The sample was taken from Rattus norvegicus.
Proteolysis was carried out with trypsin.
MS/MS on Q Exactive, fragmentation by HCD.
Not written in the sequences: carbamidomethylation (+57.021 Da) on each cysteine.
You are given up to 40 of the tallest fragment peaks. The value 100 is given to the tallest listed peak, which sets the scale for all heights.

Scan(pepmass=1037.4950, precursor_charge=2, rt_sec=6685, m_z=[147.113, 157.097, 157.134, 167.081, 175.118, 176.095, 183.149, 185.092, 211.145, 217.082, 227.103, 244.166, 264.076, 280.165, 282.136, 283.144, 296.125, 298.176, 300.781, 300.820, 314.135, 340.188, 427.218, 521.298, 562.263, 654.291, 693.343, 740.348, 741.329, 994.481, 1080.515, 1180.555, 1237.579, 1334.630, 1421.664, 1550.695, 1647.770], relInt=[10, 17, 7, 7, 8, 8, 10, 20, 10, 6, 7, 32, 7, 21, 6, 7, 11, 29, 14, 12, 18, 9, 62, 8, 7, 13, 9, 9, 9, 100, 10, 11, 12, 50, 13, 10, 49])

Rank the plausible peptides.
SPLEPESPGWPGFGDTTTAK (0.99)

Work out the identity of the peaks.
* 147.113 = y1
* 521.298 = y5
* 693.343 = y7
* 994.481 = y10
* 1180.555 = y11
* 1237.579 = y12
* 1334.630 = y13
* 1421.664 = y14
* 1550.695 = y15
* 1647.770 = y16
* 185.092 = b2
* 298.176 = b3
* 427.218 = b4
* 740.348 = b7
* 1080.515 = b10
* 167.081 = b2-H2O
* 280.165 = b3-H2O
* 157.097 = a2
* 183.149 = int. PL-CO
* 211.145 = int. PL
* 217.082 = int. ES
* 227.103 = int. EP
* 296.125 = int. PES-H2O
* 314.135 = int. PES
* 340.188 = int. PLE
* 654.291 = int. PESPGW

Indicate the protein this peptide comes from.
LIM domain and actin-binding protein 1 (Lima1, F1LR10), residues 697 to 716.

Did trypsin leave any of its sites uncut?
None were missed.